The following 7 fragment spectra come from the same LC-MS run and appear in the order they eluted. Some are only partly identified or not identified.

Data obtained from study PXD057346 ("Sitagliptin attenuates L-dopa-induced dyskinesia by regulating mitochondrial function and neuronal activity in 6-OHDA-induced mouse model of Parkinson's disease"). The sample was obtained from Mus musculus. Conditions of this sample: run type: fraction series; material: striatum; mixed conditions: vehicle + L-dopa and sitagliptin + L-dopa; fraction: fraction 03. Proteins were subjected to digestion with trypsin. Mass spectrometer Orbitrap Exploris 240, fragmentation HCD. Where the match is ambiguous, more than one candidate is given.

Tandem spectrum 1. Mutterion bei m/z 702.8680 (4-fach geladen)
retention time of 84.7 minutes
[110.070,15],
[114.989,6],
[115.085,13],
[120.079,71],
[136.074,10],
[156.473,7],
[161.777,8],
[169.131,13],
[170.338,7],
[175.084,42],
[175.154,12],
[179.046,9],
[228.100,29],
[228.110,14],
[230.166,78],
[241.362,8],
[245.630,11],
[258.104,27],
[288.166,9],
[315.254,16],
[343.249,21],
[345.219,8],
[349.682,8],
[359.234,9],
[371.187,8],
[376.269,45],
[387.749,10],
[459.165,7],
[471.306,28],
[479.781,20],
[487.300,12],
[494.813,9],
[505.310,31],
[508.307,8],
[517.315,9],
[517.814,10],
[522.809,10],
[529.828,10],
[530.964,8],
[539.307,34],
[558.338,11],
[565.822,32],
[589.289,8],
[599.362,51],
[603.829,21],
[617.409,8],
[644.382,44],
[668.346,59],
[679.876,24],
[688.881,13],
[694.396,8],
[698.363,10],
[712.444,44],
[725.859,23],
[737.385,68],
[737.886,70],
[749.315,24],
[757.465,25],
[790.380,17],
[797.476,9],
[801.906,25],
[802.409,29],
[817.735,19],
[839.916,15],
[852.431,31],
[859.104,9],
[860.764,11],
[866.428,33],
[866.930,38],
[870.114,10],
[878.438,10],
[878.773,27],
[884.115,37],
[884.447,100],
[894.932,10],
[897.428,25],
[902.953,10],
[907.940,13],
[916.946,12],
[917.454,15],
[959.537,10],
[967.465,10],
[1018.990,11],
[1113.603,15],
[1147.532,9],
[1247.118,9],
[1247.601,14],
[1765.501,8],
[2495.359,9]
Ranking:
* (tmt)-LQQLFRDVEDEETW(ox)IREK(tmt) | 0.75
Neutral mass: 2807.443 Da
Fragment assignments: F immonium 120.079; whole tag 230.166; a1 315.254; b1 343.249; y1 376.269; y4²⁺ 387.749; int DVED 459.165; b2 471.306; y5-H2O²⁺ 479.781; y2-H2O 487.300; y2 505.310; b6²⁺ 508.307; y6²⁺ 539.307; b7²⁺ 565.822; b3 599.362; y7²⁺ 603.829; y3-NH3 644.382; y8²⁺ 668.346; b9²⁺ 679.876; precursor-H2O⁴⁺ 698.363; b4 712.444; y9²⁺ 725.859; b10²⁺ 737.385; b10²⁺ 13C 737.886; y4-NH3 757.465; y10²⁺ 790.380; b11²⁺ 801.906; b11²⁺ 13C 802.409; y11²⁺ 839.916; b12²⁺ 866.428; b12²⁺ 13C 866.930; y12²⁺ 897.428; b13-H2O²⁺ 907.940; b13²⁺ 916.946; b13²⁺ 13C 917.454; y5-NH3 959.537; b7-NH3 1113.603

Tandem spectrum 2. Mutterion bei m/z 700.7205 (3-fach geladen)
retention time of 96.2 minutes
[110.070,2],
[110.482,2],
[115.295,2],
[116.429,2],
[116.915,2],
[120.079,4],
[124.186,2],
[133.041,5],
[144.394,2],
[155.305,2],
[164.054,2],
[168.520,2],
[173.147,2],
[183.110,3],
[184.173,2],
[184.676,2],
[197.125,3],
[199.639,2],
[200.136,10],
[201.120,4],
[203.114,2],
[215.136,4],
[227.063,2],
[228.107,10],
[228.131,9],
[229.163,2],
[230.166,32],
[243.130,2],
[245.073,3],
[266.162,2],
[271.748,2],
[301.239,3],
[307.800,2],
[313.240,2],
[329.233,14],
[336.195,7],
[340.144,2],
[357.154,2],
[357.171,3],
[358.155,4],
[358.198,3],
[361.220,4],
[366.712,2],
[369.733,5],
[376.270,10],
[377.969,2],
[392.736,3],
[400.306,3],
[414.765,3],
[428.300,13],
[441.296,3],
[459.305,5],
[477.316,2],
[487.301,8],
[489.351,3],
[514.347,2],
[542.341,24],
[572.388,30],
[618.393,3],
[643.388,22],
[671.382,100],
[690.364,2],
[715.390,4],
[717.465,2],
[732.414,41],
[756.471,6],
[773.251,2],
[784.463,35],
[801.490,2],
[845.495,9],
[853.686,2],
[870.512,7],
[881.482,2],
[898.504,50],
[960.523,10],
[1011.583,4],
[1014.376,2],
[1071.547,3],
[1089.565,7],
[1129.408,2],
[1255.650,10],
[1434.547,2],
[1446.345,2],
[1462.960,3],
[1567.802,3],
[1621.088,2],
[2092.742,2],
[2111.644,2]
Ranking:
* (tmt)-VVNEINIEDLC(cam)LT(-h2o)K(tmt) | 0.90
Share of listed intensity explained: 79%; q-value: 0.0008; Organism: Mus musculus; Neutral mass: 2099.140 Da; Residues whose order the peaks leave open: none
Fragment assignments: C(cam) immonium 133.041; int LT(-h2o) 197.125; int IN-CO 200.136; int EI-CO 215.136; int ED-H2O 227.063; int IN 228.131; whole tag 230.166; int EI 243.130; int ED 245.073; a1 301.239; b1 329.233; int IED-H2O 340.144; int C(cam)LT(-h2o) 357.154; int NEI 357.171; int IED 358.155; y4-NH3²⁺ 358.198; y4²⁺ 366.712; y1 376.270; a2 400.306; b2 428.300; y2-H2O 441.296; y2 459.305; a3 514.347; b3 542.341; y3 572.388; a4 643.388; b4 671.382; y10²⁺ 715.390; y4 732.414; a5 756.471; b5 784.463; y5 845.495; a6 870.512; b6-NH3 881.482; b6 898.504; y6 960.523; b7 1011.583; y7-H2O 1071.547; y7 1089.565; b9 1255.650

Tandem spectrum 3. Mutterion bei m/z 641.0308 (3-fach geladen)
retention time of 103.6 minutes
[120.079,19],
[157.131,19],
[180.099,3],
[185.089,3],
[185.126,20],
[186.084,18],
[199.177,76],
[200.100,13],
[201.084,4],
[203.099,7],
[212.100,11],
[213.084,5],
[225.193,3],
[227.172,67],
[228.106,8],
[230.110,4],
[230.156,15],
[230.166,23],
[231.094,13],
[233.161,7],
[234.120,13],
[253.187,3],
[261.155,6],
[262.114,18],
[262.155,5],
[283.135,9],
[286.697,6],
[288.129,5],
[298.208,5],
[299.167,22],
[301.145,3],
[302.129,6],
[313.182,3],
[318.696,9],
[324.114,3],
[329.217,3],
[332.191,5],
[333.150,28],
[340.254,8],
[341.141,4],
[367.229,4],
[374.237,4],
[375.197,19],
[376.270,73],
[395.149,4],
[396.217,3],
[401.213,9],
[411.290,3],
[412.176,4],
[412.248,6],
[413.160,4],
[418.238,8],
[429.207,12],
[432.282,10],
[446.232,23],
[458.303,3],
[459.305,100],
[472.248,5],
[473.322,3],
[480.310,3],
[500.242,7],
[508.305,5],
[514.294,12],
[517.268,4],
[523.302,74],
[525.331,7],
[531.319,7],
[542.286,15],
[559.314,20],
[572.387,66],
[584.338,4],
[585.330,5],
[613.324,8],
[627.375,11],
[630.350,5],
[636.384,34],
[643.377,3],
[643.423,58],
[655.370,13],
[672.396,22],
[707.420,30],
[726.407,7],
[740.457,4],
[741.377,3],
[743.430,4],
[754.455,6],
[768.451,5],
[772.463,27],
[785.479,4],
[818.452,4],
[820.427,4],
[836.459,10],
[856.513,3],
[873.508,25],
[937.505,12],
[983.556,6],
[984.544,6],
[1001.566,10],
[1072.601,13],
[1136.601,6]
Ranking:
* ILLANFLAQTEALM(ox)K(tmt) | 0.99
Share of listed intensity explained: 70%; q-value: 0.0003; Neutral mass: 1920.071 Da; Residues whose order the peaks leave open: none
Fragment assignments: F immonium 120.079; a2 199.177; b2 227.172; y2-CH4SO²⁺ 230.156; whole tag 230.166; y2²⁺ 262.155; int AQT-H2O 283.135; y3-CH4SO²⁺ 286.697; int LLA 298.208; int LAN 299.167; int AQT 301.145; int TEA 302.129; int LAQ 313.182; y3²⁺ 318.696; int FLA 332.191; int ANF 333.150; b3 340.254; int NFL 375.197; y1 376.270; b4 411.290; int LLAN 412.248; int LANF 446.232; y2-CH4SO 459.305; b5-NH3 508.305; y2 523.302; b5 525.331; y3-CH4SO 572.387; y3 636.384; y4-CH4SO 643.423; b6-NH3 655.370; b6 672.396; y4 707.420; b7-NH3 768.451; y5-CH4SO 772.463; b7 785.479; y5-H2O 818.452; y5 836.459; b8 856.513; y6-CH4SO 873.508; y6 937.505; y7-CH4SO 1001.566; y8-CH4SO 1072.601; y8 1136.601

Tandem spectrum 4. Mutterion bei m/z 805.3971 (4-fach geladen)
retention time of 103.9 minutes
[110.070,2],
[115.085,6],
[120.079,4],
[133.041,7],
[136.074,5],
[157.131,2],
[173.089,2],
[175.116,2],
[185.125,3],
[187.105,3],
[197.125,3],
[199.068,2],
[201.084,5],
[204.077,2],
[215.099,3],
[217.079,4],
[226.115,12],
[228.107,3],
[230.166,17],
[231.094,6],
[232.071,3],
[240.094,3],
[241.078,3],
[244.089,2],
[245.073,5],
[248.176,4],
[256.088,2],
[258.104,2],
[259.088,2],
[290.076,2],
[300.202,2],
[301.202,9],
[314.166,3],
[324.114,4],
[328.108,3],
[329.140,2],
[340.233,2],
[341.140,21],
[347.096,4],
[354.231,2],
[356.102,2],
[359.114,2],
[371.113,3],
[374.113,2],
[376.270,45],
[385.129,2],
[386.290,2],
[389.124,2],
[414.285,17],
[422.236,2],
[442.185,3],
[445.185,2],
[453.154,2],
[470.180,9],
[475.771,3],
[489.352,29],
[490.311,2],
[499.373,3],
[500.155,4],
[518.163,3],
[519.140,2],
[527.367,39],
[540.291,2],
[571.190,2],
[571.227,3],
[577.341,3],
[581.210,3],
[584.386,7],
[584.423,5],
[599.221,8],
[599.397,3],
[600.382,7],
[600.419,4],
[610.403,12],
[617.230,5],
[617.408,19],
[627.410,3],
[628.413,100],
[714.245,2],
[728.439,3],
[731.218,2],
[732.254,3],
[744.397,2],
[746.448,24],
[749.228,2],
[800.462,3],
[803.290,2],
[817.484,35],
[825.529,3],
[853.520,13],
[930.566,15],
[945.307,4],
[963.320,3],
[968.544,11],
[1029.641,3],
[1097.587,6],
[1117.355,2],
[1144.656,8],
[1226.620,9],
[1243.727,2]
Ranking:
* (tmt)-ALLTPQDEEC(cam)ADGDTEVDVIAEQLK(tmt) at M+1 | 0.99
Share of listed intensity explained: 83%; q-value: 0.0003; Organism: Mus musculus; Neutral mass: 3217.559 Da (M+1 peak); Residues whose order the peaks leave open: P5-Q6, C10-E16
Fragment assignments: C(cam) immonium 133.041; int IA-CO 157.131; int AE-CO 173.089; int IA 185.125; int VD-CO 187.105; int DT-H2O 199.068; int AE 201.084; int C(cam)A-CO 204.077; int VD 215.099; int DT 217.079; int PQ 226.115; whole tag 230.166; int TE 231.094; int C(cam)A 232.071; int EQ-H2O 240.094; int EE-H2O 241.078; int QD 244.089; int DE 245.073; int EQ 258.104; int EE 259.088; int EC(cam) 290.076; b1 301.202; int VDV 314.166; int AEQ 329.140; int PQD 341.140; int C(cam)AD 347.096; int DEE-H2O 356.102; int ADGD 359.114; int DEE 374.113; y1 376.270; a2 386.290; int DGDT 389.124; b2 414.285; int TPQD 442.185; int DTEV 445.185; int PQDE 470.180; y2 489.352; a3 499.373; b3 527.367; int PQDEE 599.221; y3-H2O 599.397; y3-NH3 600.382; a4 600.419; b4-H2O 610.403; y3 617.408; b4 628.413; y4-H2O 728.439; y4 746.448; y5-NH3 800.462; y5 817.484; a6 825.529; b6 853.520; y6 930.566; b7 968.544; y7 1029.641; b8 1097.587; y8 1144.656; b9 1226.620; y9 1243.727

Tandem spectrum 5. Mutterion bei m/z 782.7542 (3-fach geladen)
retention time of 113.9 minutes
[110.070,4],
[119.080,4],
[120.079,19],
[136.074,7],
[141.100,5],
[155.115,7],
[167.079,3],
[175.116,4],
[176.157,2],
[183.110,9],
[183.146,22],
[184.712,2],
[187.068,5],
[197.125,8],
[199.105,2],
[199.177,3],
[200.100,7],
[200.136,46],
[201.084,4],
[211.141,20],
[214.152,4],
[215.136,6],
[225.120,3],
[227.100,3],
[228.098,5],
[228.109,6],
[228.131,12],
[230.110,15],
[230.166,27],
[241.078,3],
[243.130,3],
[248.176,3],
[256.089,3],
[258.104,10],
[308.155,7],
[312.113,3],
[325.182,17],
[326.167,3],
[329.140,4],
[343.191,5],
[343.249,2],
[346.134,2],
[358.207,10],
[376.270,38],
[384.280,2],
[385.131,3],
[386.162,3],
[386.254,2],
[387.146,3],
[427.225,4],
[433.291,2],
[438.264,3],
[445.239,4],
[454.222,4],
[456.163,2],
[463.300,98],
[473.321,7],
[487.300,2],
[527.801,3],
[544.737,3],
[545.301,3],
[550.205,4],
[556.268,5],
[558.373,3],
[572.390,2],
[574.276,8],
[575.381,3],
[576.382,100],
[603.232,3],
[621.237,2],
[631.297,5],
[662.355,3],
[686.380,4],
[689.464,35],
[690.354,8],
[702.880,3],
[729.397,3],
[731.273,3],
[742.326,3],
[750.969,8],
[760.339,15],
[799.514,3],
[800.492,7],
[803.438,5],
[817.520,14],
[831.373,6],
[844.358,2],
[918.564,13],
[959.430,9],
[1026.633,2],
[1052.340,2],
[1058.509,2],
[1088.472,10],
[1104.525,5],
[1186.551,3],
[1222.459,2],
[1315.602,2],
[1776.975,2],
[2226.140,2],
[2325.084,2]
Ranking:
* NLPLFSEGEAQELTQILSK(tmt) | 0.99
Share of listed intensity explained: 70%; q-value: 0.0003; Organism: Mus musculus; Neutral mass: 2345.241 Da; Residues whose order the peaks leave open: N1-L2, F5-Q11
Fragment assignments: F immonium 120.079; int LP-CO 183.146; int EG 187.068; int LT-H2O 197.125; int AQ 200.100; a2 200.136; int EA 201.084; int LP 211.141; int LT 215.136; int EL-H2O 225.120; b2 228.131; int TQ 230.110; whole tag 230.166; int EL 243.130; int QE 258.104; b3-NH3 308.155; b3 325.182; int EAQ 329.140; int LTQ 343.191; int PLF 358.207; y1 376.270; int GEAQ 386.162; int EGEA 387.146; b4 438.264; int PLFS 445.239; y2 463.300; y3-H2O 558.373; int PLFSE 574.276; y3 576.382; int PLFSEG 631.297; y4 689.464; y5-H2O 799.514; y5-NH3 800.492; y5 817.520; y6 918.564; b11 1186.551; b12 1315.602

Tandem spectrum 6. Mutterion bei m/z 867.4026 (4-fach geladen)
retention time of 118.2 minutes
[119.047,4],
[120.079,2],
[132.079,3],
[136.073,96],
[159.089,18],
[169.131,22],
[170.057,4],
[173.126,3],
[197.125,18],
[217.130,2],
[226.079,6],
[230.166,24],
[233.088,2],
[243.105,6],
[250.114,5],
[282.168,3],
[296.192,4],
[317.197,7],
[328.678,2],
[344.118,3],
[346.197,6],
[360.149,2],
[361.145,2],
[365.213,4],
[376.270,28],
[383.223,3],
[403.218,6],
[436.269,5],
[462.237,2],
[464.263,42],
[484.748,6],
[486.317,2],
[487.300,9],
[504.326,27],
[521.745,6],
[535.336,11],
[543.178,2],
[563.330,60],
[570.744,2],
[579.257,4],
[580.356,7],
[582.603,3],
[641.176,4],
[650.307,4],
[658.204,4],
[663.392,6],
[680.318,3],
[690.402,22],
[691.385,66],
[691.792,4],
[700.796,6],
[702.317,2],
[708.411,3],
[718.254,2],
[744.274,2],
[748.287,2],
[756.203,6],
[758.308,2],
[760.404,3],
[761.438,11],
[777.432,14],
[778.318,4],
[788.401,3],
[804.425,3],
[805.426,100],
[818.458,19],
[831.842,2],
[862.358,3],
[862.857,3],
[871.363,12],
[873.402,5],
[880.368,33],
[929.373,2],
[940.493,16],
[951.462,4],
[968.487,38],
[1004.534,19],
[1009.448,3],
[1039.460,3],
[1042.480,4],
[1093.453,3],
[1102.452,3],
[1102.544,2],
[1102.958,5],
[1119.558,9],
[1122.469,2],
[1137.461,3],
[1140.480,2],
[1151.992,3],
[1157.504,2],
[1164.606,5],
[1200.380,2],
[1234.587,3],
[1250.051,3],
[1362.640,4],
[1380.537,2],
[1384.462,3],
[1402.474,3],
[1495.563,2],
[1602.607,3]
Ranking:
* (tmt)-SFVQNYPVVSIEDPFDQDDWGAWQK(tmt) plus a calcium ion in place of two protons (+37.947 Da), site not determined | 0.90
Organism: Mus musculus; Neutral mass: 3465.581 Da
Fragment assignments: F immonium 120.079; Y immonium 136.073; W immonium 159.089; int PV-CO 169.131; int PV 197.125; whole tag 230.166; int QN 243.105; int PVV 296.192; b1 317.197; int DPF 360.149; y1 376.270; int PVVS 383.223; a2 436.269; b2 464.263; y2-H2O 486.317; y2-NH3 487.300; y2 504.326; a3 535.336; b3 563.330; int PFD(ca)QD 641.176; a4 663.392; y3 690.402; b4 691.385; int PFD(ca)QDD 756.203; y10²⁺ 758.308; y4 761.438; a5 777.432; b5-NH3 788.401; b5 805.426; y5 818.458; y11²⁺ 831.842; y12-H2O²⁺ 871.363; y12²⁺ 880.368; y13-NH3²⁺ 929.373; a6 940.493; b6-NH3 951.462; b6 968.487; y6 1004.534; y16-H2O²⁺ 1093.453; y16²⁺ 1102.452; y16²⁺ 13C 1102.958; y7 1119.558; y17²⁺ 1151.992; b8 1164.606; y8 1234.587; y19²⁺ 1250.051; y9 1362.640

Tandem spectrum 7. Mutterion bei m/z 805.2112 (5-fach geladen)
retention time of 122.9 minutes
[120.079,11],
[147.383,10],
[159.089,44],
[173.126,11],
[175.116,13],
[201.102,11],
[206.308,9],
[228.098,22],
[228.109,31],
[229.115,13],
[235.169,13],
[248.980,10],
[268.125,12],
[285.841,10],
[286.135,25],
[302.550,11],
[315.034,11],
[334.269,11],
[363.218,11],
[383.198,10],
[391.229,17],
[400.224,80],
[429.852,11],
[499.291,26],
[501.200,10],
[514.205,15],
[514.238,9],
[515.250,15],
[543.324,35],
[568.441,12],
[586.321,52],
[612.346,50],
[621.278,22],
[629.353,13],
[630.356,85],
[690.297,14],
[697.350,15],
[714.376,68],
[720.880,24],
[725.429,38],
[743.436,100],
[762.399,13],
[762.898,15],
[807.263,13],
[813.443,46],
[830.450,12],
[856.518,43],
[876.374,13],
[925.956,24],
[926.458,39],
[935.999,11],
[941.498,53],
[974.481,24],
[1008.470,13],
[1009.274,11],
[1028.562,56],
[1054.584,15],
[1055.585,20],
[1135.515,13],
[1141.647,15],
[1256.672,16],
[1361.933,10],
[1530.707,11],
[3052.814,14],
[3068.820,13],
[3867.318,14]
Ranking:
* (tmt)-EALSIIGDINTTTVSTPMPPPVDDSWLQVQSVPAGR at M+1 | 0.65
* (tmt)-EALSIIGDIN(deam)TTTVSTPMPPPVDDSWLQVQSVPAGR | 0.25
Organism: Mus musculus; Neutral mass: 4021.020 Da (M+1 peak)
Fragment assignments, assuming the first: W immonium 159.089; y1 175.116; int DI 229.115; int IGD 286.135; y4-NH3 383.198; int PPPV 391.229; y4 400.224; y5 499.291; int PVDDS 514.205; int SWLQ 515.250; b3 543.324; y6 586.321; b4-H2O 612.346; int PPPVDD 621.278; b4 630.356; y7-NH3 697.350; y7 714.376; b5-H2O 725.429; b5 743.436; y8 813.443; b6 856.518; y17²⁺ 925.956; y17²⁺ 13C 926.458; y9 941.498; y18²⁺ 974.481; b8 1028.562; y10 1054.584; y10 13C 1055.585; b9 1141.647